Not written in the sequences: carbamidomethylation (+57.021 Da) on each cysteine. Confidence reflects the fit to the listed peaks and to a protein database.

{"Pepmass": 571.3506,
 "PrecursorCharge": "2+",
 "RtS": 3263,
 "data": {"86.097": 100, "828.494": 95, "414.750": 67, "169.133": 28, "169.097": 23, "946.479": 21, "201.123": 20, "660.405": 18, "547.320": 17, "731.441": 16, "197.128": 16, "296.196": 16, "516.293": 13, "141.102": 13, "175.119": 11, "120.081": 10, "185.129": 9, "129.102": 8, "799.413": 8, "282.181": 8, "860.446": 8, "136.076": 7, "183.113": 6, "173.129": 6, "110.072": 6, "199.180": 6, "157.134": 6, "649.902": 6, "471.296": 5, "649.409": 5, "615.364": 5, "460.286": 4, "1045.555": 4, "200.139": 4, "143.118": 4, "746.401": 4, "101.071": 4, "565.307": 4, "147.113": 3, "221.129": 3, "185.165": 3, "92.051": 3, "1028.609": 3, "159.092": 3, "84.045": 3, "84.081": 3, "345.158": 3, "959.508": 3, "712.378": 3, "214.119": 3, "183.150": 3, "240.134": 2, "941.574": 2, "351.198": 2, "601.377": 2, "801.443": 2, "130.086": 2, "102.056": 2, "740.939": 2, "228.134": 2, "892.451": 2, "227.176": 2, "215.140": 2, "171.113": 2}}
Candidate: LSIPALSTAIR 99%
Calculated monoisotopic mass: 1140.6867 Da
Explained intensity: 66%
Cleavages seen: 8 of 10
From protein: Uncharacterized protein (PSYICH_LOCUS6839, A0A9P0CX45)
Residues: 95-105
Neutral mass: 1140.687 Da
Residues the ladder does not order: T8-I10
Interpreted peaks:
immonium L/I: 86.10
int. PA-CO: 141.10
int. AL-CO: 157.13
int. PA: 169.10
a2: 173.13
y1: 175.12
b2-H2O: 183.11
int. AL: 185.13
b2: 201.12
int. IPA: 282.18
b3-H2O: 296.20
y8^2+: 414.75
y4: 460.29
y9^2+: 471.30
y5: 547.32
y6: 660.41
y7: 731.44
y8: 828.49
y9: 941.57
y10: 1028.61

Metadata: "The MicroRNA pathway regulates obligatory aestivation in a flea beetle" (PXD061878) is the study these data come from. The material is from Psylliodes chrysocephalus. Protein digestion was performed with trypsin. Note that the data were acquired on Q Exactive with HCD fragmentation.